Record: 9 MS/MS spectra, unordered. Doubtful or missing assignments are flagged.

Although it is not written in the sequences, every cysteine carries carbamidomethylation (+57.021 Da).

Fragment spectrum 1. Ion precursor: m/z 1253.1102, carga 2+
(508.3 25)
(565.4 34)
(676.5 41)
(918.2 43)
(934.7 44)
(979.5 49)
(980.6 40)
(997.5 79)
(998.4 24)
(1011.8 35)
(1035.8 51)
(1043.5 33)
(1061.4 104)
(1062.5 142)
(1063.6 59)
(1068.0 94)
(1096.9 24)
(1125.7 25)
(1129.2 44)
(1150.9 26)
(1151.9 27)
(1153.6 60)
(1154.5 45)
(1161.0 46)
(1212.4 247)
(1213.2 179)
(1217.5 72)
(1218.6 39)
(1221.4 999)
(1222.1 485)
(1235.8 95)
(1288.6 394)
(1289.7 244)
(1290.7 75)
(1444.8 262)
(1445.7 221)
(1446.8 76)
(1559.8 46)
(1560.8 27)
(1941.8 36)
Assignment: NAGEIGEM[+15.9949]KDGVPEGAQLQGPVHR
Assignment confidence: strong, 90%
Next best: n/a
Identified fragments:
(508.3 25) (y4)
(565.4 34) (y5)
(676.5 41) (unassigned)
(918.2 43) (y17²⁺)
(934.7 44) (unassigned)
(979.5 49) (unassigned)
(980.6 40) (unassigned)
(997.5 79) (unassigned)
(998.4 24) (unassigned)
(1011.8 35) (unassigned)
(1035.8 51) (unassigned)
(1043.5 33) (unassigned)
(1061.4 104) (b10)
(1062.5 142) (y10)
(1063.6 59) (y10+i)
(1068.0 94) (y20²⁺)
(1096.9 24) (unassigned)
(1125.7 25) (unassigned)
(1129.2 44) (unassigned)
(1150.9 26) (unassigned)
(1151.9 27) (unassigned)
(1153.6 60) (unassigned)
(1154.5 45) (unassigned)
(1161.0 46) (unassigned)
(1212.4 247) (unassigned)
(1213.2 179) (unassigned)
(1217.5 72) (b12)
(1218.6 39) (b12+i)
(1221.4 999) (unassigned)
(1222.1 485) (unassigned)
(1235.8 95) (unassigned)
(1288.6 394) (y12)
(1289.7 244) (y12+i)
(1290.7 75) (unassigned)
(1444.8 262) (y14)
(1445.7 221) (y14+i)
(1446.8 76) (unassigned)
(1559.8 46) (y15)
(1560.8 27) (y15+i)
(1941.8 36) (unassigned)

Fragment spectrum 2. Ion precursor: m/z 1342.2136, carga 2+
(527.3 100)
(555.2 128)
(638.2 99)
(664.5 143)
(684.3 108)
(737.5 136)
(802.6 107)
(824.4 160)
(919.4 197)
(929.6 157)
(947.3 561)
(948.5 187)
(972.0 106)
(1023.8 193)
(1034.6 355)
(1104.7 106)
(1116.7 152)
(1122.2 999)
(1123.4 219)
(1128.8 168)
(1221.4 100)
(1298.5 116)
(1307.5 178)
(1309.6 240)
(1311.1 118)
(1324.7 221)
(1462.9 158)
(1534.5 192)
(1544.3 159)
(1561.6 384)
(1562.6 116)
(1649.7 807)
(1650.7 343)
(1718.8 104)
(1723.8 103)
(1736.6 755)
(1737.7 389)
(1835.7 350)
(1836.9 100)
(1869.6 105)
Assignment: GGGAGQPLPLVSPPFSVPVQNGAQPPSK
Assignment confidence: strong, 90%
Next best: n/a
Identified fragments:
(527.3 100) (unassigned)
(555.2 128) (unassigned)
(638.2 99) (b8)
(664.5 143) (unassigned)
(684.3 108) (y7)
(737.5 136) (unassigned)
(802.6 107) (unassigned)
(824.4 160) (unassigned)
(919.4 197) (a11)
(929.6 157) (unassigned)
(947.3 561) (b11)
(948.5 187) (unassigned)
(972.0 106) (unassigned)
(1023.8 193) (y20²⁺)
(1034.6 355) (b12)
(1104.7 106) (unassigned)
(1116.7 152) (unassigned)
(1122.2 999) (y11)
(1123.4 219) (unassigned)
(1128.8 168) (y22²⁺)
(1221.4 100) (y12)
(1298.5 116) (unassigned)
(1307.5 178) (unassigned)
(1309.6 240) (unassigned)
(1311.1 118) (unassigned)
(1324.7 221) (unassigned)
(1462.9 158) (unassigned)
(1534.5 192) (y15-H2O)
(1544.3 159) (unassigned)
(1561.6 384) (b17)
(1562.6 116) (b17+i)
(1649.7 807) (y16)
(1650.7 343) (y16+i)
(1718.8 104) (y17-H2O)
(1723.8 103) (unassigned)
(1736.6 755) (y17)
(1737.7 389) (y17+i)
(1835.7 350) (y18)
(1836.9 100) (unassigned)
(1869.6 105) (unassigned)

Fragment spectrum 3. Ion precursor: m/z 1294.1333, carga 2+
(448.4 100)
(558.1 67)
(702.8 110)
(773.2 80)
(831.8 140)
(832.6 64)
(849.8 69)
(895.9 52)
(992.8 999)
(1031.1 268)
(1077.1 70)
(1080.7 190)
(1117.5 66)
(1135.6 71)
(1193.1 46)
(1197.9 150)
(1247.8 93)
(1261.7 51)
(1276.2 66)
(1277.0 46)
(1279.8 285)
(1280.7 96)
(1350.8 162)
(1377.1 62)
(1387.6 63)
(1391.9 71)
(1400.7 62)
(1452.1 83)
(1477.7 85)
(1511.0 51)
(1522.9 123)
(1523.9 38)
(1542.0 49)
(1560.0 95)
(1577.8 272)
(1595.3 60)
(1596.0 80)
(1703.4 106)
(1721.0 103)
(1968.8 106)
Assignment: VVTTM[+15.9949]ATM[+15.9949]PTATASTVPSSSTVGTTR
Assignment confidence: strong, 90%
Next best: n/a
Identified fragments:
(448.4 100) (unassigned)
(558.1 67) (unassigned)
(702.8 110) (unassigned)
(773.2 80) (unassigned)
(831.8 140) (unassigned)
(832.6 64) (unassigned)
(849.8 69) (unassigned)
(895.9 52) (unassigned)
(992.8 999) (y10)
(1031.1 268) (unassigned)
(1077.1 70) (unassigned)
(1080.7 190) (unassigned)
(1117.5 66) (unassigned)
(1135.6 71) (y23-H2O²⁺)
(1193.1 46) (unassigned)
(1197.9 150) (unassigned)
(1247.8 93) (unassigned)
(1261.7 51) (y13-H2O)
(1276.2 66) (unassigned)
(1277.0 46) (unassigned)
(1279.8 285) (y13)
(1280.7 96) (y13+i)
(1350.8 162) (y14)
(1377.1 62) (unassigned)
(1387.6 63) (unassigned)
(1391.9 71) (unassigned)
(1400.7 62) (unassigned)
(1452.1 83) (y15)
(1477.7 85) (unassigned)
(1511.0 51) (unassigned)
(1522.9 123) (y16)
(1523.9 38) (y16+i)
(1542.0 49) (unassigned)
(1560.0 95) (unassigned)
(1577.8 272) (b16-H2O)
(1595.3 60) (unassigned)
(1596.0 80) (b16)
(1703.4 106) (unassigned)
(1721.0 103) (y18)
(1968.8 106) (y20)

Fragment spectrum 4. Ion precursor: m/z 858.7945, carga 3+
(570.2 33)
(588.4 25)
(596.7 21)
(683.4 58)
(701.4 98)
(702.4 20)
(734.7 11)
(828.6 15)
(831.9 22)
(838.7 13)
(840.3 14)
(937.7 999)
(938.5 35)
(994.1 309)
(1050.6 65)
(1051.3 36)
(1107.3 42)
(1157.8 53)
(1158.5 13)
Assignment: FITLLLPGGAQTAVRPGSPSTSTM[+15.9949]R
Assignment confidence: strong, 90%
Next best: n/a
Identified fragments:
(570.2 33) (unassigned)
(588.4 25) (b5)
(596.7 21) (y11²⁺)
(683.4 58) (unassigned)
(701.4 98) (b6)
(702.4 20) (b6+i)
(734.7 11) (unassigned)
(828.6 15) (unassigned)
(831.9 22) (y16²⁺)
(838.7 13) (unassigned)
(840.3 14) (unassigned)
(937.7 999) (y19²⁺)
(938.5 35) (unassigned)
(994.1 309) (y20²⁺)
(1050.6 65) (y21²⁺)
(1051.3 36) (unassigned)
(1107.3 42) (y22²⁺)
(1157.8 53) (y23²⁺)
(1158.5 13) (unassigned)

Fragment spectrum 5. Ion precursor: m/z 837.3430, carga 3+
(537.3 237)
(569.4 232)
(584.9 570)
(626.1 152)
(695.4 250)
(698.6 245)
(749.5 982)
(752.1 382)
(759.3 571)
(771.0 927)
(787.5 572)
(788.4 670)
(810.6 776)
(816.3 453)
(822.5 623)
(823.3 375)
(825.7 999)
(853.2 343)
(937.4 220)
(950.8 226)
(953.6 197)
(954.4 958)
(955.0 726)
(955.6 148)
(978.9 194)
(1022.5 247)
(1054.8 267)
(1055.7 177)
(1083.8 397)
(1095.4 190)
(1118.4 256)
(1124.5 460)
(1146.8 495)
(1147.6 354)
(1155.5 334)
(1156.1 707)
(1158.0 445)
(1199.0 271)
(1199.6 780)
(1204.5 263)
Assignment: ISGSGSNSDM[+15.9949]M[+15.9949]ENSKEEGTSSSEK
Assignment confidence: strong, 90%
Next best: n/a
Identified fragments:
(537.3 237) (y5)
(569.4 232) (y15³⁺)
(584.9 570) (unassigned)
(626.1 152) (unassigned)
(695.4 250) (y7)
(698.6 245) (unassigned)
(749.5 982) (unassigned)
(752.1 382) (unassigned)
(759.3 571) (unassigned)
(771.0 927) (unassigned)
(787.5 572) (unassigned)
(788.4 670) (unassigned)
(810.6 776) (unassigned)
(816.3 453) (unassigned)
(822.5 623) (unassigned)
(823.3 375) (unassigned)
(825.7 999) (unassigned)
(853.2 343) (y15²⁺)
(937.4 220) (unassigned)
(950.8 226) (unassigned)
(953.6 197) (y9)
(954.4 958) (y17²⁺)
(955.0 726) (unassigned)
(955.6 148) (unassigned)
(978.9 194) (b19-NH3²⁺ or b19-H2O²⁺)
(1022.5 247) (unassigned)
(1054.8 267) (y19²⁺)
(1055.7 177) (unassigned)
(1083.8 397) (y20²⁺)
(1095.4 190) (unassigned)
(1118.4 256) (unassigned)
(1124.5 460) (unassigned)
(1146.8 495) (unassigned)
(1147.6 354) (unassigned)
(1155.5 334) (y22²⁺)
(1156.1 707) (unassigned)
(1158.0 445) (unassigned)
(1199.0 271) (y23²⁺)
(1199.6 780) (unassigned)
(1204.5 263) (unassigned)

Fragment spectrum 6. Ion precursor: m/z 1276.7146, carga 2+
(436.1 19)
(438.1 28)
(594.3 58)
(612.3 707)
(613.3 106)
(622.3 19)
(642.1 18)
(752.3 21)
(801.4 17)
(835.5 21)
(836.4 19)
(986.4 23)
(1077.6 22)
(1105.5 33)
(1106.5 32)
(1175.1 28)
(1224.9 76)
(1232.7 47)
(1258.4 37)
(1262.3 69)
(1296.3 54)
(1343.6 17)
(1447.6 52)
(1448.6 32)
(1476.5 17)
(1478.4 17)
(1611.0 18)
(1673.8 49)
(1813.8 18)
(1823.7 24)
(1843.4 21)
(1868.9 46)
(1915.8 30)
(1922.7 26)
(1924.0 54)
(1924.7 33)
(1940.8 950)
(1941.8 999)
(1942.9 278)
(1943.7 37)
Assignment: SRQPSPLLLLPPPAGLTSDPGPSVR
Assignment confidence: weak, 60%
Next best: n/a
Identified fragments:
(436.1 19) (unassigned)
(438.1 28) (unassigned)
(594.3 58) (y6-H2O)
(612.3 707) (y6)
(613.3 106) (y6+i)
(622.3 19) (unassigned)
(642.1 18) (unassigned)
(752.3 21) (unassigned)
(801.4 17) (unassigned)
(835.5 21) (unassigned)
(836.4 19) (unassigned)
(986.4 23) (unassigned)
(1077.6 22) (a10)
(1105.5 33) (b10)
(1106.5 32) (unassigned)
(1175.1 28) (unassigned)
(1224.9 76) (unassigned)
(1232.7 47) (unassigned)
(1258.4 37) (unassigned)
(1262.3 69) (unassigned)
(1296.3 54) (unassigned)
(1343.6 17) (unassigned)
(1447.6 52) (y15)
(1448.6 32) (y15+i)
(1476.5 17) (unassigned)
(1478.4 17) (unassigned)
(1611.0 18) (unassigned)
(1673.8 49) (y17)
(1813.8 18) (unassigned)
(1823.7 24) (unassigned)
(1843.4 21) (unassigned)
(1868.9 46) (unassigned)
(1915.8 30) (unassigned)
(1922.7 26) (unassigned)
(1924.0 54) (b19-NH3)
(1924.7 33) (unassigned)
(1940.8 950) (b19)
(1941.8 999) (b19+i)
(1942.9 278) (unassigned)
(1943.7 37) (unassigned)

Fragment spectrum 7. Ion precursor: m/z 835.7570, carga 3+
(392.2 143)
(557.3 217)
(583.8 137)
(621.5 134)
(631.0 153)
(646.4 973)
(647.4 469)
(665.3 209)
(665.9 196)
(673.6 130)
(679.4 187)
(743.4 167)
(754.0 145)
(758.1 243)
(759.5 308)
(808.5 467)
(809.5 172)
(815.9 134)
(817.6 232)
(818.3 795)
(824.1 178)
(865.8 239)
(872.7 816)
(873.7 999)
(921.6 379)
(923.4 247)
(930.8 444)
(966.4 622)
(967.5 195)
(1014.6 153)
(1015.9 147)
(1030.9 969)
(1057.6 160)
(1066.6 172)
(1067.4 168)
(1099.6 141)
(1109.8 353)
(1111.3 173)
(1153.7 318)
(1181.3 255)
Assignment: EASSAESVSQVTAKEELLPTAETK
Assignment confidence: strong, 90%
Next best: n/a
Identified fragments:
(392.2 143) (unassigned)
(557.3 217) (b6-H2O)
(583.8 137) (unassigned)
(621.5 134) (unassigned)
(631.0 153) (unassigned)
(646.4 973) (y6)
(647.4 469) (y6+i)
(665.3 209) (y12²⁺)
(665.9 196) (unassigned)
(673.6 130) (unassigned)
(679.4 187) (b14-H2O²⁺)
(743.4 167) (b8-H2O)
(754.0 145) (unassigned)
(758.1 243) (unassigned)
(759.5 308) (y7)
(808.5 467) (b16-H2O²⁺)
(809.5 172) (unassigned)
(815.9 134) (unassigned)
(817.6 232) (b16²⁺)
(818.3 795) (unassigned)
(824.1 178) (unassigned)
(865.8 239) (unassigned)
(872.7 816) (y8)
(873.7 999) (unassigned)
(921.6 379) (b18-H2O²⁺)
(923.4 247) (unassigned)
(930.8 444) (b18²⁺)
(966.4 622) (y18²⁺)
(967.5 195) (unassigned)
(1014.6 153) (unassigned)
(1015.9 147) (unassigned)
(1030.9 969) (y19²⁺)
(1057.6 160) (unassigned)
(1066.6 172) (unassigned)
(1067.4 168) (unassigned)
(1099.6 141) (unassigned)
(1109.8 353) (y21²⁺)
(1111.3 173) (unassigned)
(1153.7 318) (unassigned)
(1181.3 255) (unassigned)

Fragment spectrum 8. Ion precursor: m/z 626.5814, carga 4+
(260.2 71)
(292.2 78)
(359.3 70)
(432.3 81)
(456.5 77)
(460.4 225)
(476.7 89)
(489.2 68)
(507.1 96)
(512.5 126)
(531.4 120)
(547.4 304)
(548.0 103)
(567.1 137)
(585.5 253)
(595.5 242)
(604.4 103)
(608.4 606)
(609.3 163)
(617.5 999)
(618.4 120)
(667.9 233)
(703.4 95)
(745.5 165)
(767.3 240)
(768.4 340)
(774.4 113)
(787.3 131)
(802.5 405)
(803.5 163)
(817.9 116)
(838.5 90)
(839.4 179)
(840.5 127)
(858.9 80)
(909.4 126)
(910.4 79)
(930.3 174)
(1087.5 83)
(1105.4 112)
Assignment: [-17.0265]-QSPPGPGKAPLTSGIDSSTLAPSNLK
Assignment confidence: strong, 90%
Next best: n/a
Identified fragments:
(260.2 71) (y2)
(292.2 78) (unassigned)
(359.3 70) (unassigned)
(432.3 81) (b5-H2O)
(456.5 77) (unassigned)
(460.4 225) (unassigned)
(476.7 89) (unassigned)
(489.2 68) (unassigned)
(507.1 96) (unassigned)
(512.5 126) (unassigned)
(531.4 120) (unassigned)
(547.4 304) (b6)
(548.0 103) (unassigned)
(567.1 137) (y11²⁺)
(585.5 253) (unassigned)
(595.5 242) (unassigned)
(604.4 103) (b7)
(608.4 606) (unassigned)
(609.3 163) (unassigned)
(617.5 999) (unassigned)
(618.4 120) (unassigned)
(667.9 233) (unassigned)
(703.4 95) (unassigned)
(745.5 165) (unassigned)
(767.3 240) (unassigned)
(768.4 340) (unassigned)
(774.4 113) (unassigned)
(787.3 131) (unassigned)
(802.5 405) (y16²⁺)
(803.5 163) (unassigned)
(817.9 116) (unassigned)
(838.5 90) (unassigned)
(839.4 179) (unassigned)
(840.5 127) (unassigned)
(858.9 80) (unassigned)
(909.4 126) (unassigned)
(910.4 79) (unassigned)
(930.3 174) (unassigned)
(1087.5 83) (unassigned)
(1105.4 112) (unassigned)

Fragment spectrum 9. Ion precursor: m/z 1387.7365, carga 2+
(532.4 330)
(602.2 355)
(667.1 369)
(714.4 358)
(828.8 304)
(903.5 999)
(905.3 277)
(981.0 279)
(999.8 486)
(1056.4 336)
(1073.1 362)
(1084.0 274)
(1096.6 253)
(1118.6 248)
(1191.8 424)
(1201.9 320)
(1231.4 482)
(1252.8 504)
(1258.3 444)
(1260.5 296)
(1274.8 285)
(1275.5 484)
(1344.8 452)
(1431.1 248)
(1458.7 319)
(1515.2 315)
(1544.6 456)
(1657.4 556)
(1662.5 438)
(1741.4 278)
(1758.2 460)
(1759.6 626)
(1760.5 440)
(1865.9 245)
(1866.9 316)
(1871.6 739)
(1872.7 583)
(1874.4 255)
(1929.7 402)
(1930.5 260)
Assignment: ILGSVDFLGNPM[+15.9949]GLLNDVSEGVTGLIK
Assignment confidence: strong, 90%
Next best: n/a
Identified fragments:
(532.4 330) (unassigned)
(602.2 355) (unassigned)
(667.1 369) (unassigned)
(714.4 358) (unassigned)
(828.8 304) (unassigned)
(903.5 999) (y9)
(905.3 277) (unassigned)
(981.0 279) (unassigned)
(999.8 486) (unassigned)
(1056.4 336) (unassigned)
(1073.1 362) (unassigned)
(1084.0 274) (unassigned)
(1096.6 253) (b11-NH3)
(1118.6 248) (unassigned)
(1191.8 424) (unassigned)
(1201.9 320) (unassigned)
(1231.4 482) (y12)
(1252.8 504) (unassigned)
(1258.3 444) (unassigned)
(1260.5 296) (b12)
(1274.8 285) (y25²⁺)
(1275.5 484) (unassigned)
(1344.8 452) (y13)
(1431.1 248) (unassigned)
(1458.7 319) (unassigned)
(1515.2 315) (unassigned)
(1544.6 456) (unassigned)
(1657.4 556) (unassigned)
(1662.5 438) (unassigned)
(1741.4 278) (unassigned)
(1758.2 460) (unassigned)
(1759.6 626) (unassigned)
(1760.5 440) (unassigned)
(1865.9 245) (unassigned)
(1866.9 316) (unassigned)
(1871.6 739) (b18)
(1872.7 583) (y18)
(1874.4 255) (unassigned)
(1929.7 402) (y19)
(1930.5 260) (unassigned)

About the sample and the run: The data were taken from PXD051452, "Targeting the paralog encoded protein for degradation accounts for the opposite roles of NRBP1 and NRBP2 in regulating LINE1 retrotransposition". The sample was prepared from Homo sapiens. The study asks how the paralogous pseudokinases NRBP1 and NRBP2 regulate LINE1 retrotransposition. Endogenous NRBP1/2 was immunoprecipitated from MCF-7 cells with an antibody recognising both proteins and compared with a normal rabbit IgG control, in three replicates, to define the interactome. CHAPS lysis, anti-NRBP1/2 or IgG immunoprecipitation on Protein G Dynabeads, 4–12% Bis-Tris gel, in-gel trypsin digestion; nanoLC C18 on LTQ Orbitrap XL (TOP5) or Orbitrap Elite (TOP25), data-dependent acquisition. Enzyme: trypsin. MS2 resolution: low (0.5 m/z tolerance).